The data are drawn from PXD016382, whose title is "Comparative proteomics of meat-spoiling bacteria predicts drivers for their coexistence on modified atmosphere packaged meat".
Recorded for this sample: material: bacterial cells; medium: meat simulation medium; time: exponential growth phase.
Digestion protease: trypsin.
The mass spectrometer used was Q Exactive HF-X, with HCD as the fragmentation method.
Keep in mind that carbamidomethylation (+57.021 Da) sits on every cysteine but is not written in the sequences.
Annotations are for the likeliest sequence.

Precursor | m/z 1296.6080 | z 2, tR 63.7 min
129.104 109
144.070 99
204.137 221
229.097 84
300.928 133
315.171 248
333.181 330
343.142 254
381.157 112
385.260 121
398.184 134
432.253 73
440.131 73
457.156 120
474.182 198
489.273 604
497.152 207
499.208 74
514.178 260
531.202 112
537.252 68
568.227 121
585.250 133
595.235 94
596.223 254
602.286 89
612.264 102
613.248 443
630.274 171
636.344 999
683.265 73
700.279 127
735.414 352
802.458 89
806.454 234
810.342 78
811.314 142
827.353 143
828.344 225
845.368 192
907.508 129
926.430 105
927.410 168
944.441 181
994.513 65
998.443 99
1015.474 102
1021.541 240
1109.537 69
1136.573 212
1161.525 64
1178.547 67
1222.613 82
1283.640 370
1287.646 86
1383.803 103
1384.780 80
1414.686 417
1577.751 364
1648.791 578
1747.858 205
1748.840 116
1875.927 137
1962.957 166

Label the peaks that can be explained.
y2 +GK = 204.137 | y3 +E = 333.181 | y4 +V = 432.253 | y5 +G = 489.273 | y6 +F = 636.344 | y7 +V = 735.414 | y8 +A = 806.454 | y9 +T = 907.508 | y10 +N = 1021.541 | y11 +D = 1136.573 | y12 +F = 1283.640 | y13 +M = 1414.686 | y14 +Y = 1577.751 | y15 +A = 1648.791 | y16 +V = 1747.858 | y18 +GA = 1875.927 | y19 +S = 1962.957 | b3 +NGG = 229.097 | b4 +N = 343.142 | b5 +M = 474.182 | b6 +G = 531.202 | b7 +V = 630.274 | b10 +SGA = 845.368 | b11 +V = 944.441 | b12 +A = 1015.474 | b13 +Y = 1178.547 | y1-H2O = 129.104 | y3-H2O = 315.171 | b5-NH3 = 457.156 | b6-NH3 = 514.178 | b7-H2O = 612.264 | b7-NH3 = 613.248 | b8-NH3 = 700.279 | b10-H2O = 827.353 | b10-NH3 = 828.344 | b11-H2O = 926.430 | b11-NH3 = 927.410 | b12-NH3 = 998.443 | b13-NH3 = 1161.525

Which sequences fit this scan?
1. NGGNMGVSGAVAYMFDNTAVFGVEGK: 0.90

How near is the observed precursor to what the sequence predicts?
The calculated m/z equals 1296.5965; accordingly, the error equals +8.9 ppm.

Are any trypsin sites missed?
No missed sites.

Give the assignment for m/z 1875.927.
Assignment for m/z 1875.927: y18, i.e. the last 18 residues (GAVAYMFDNTAVFGVEGK), charge 1+.

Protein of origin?
Probable transcriptional regulatory protein RAK27_11645 (RAK27_11645, A0AAW9K3K2, Carnobacterium maltaromaticum), residues 117 to 142.